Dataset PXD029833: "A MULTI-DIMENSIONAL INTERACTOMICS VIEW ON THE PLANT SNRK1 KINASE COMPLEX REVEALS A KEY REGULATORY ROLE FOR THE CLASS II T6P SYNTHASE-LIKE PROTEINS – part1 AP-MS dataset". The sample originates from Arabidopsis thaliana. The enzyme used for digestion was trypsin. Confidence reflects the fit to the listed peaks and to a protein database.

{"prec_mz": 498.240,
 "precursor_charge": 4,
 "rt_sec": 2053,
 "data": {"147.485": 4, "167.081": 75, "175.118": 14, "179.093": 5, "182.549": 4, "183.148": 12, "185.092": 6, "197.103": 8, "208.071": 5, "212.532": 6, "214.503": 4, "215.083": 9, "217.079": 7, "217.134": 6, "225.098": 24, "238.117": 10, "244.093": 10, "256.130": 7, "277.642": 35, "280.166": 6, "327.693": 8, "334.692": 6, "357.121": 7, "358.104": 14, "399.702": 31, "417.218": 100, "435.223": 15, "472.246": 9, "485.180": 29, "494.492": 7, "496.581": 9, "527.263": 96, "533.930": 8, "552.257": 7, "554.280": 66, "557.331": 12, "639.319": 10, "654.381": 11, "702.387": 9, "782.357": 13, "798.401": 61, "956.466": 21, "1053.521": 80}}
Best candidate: QMDQPLSHPSAPFHGNAR
Match confidence: secure, 99%
Mods: none | Monoisotopic mass: 1988.9275 Da | Intensity explained: 83% | Bonds covered: 8 of 17 | Precursor neutral mass: 1988.931 Da | Stretches of unproven order: Q1-Q4, P5-H8, P12-F13, G15-A17
Fragment matches:
- y1, 175.12
- y4, 417.22
- y5, 554.28
- y5 2+, 277.64
- y7, 798.40
- y7 2+, 399.70
- y8 2+, 435.22
- y9, 956.47
- y10, 1053.52
- y10 2+, 527.26
- y14 3+, 496.58
- b3-H2O, 357.12
- b3-NH3, 358.10
- b4-H2O, 485.18
- b7-H2O, 782.36
- PS-H2O internal, 167.08
- PS internal, 185.09
- SH-CO internal, 197.10
- SH internal, 225.10
- PSA-H2O internal, 238.12
- DQ internal, 244.09
- PSA internal, 256.13